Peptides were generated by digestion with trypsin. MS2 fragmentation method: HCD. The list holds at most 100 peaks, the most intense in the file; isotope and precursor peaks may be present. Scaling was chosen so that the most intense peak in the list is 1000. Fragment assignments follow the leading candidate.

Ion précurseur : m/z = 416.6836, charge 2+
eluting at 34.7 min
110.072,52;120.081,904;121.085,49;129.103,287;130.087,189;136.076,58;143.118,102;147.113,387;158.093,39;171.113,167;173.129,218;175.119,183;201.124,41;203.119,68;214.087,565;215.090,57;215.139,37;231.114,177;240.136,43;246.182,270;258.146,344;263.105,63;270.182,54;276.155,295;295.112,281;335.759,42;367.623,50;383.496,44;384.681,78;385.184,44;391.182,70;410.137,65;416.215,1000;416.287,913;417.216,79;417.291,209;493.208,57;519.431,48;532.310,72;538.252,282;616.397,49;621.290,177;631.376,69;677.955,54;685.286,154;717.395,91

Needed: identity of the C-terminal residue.
K, lysine.

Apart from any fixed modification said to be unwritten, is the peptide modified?
Yes. Mods: oxidation on M2.

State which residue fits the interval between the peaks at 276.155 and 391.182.
Between the peaks lies a gap of 115.027, matching aspartate (D), for which the residue mass is 115.027.

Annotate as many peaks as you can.
120.081 = imm(F) | 121.085 = imm(F) isotope | 129.103 = y1-18 | 130.087 = y1-17 | 147.113 = y1 | 231.114 = b2-64 | 258.146 = y2-18 | 263.105 = internal-FD | 276.155 = y2 | 295.112 = b2 | 384.681 = precursor-64(2+) | 385.184 = precursor-64(2+) isotope | 391.182 = y3 | 410.137 = internal-M(+15.99)FD | 493.208 = b4-64 | 538.252 = y4 | 621.290 = y5-64 | 685.286 = y5

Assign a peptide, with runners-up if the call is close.
FM(+15.99)FDEK
How sure: confident
Not ruled out: nothing close

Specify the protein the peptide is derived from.
Serine/threonine-protein phosphatase 6 catalytic subunit (PPP6C, O00743), residues 246 to 251.

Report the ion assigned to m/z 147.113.
Assignment for m/z 147.113: y1, i.e. the last residue (K), charge 1+.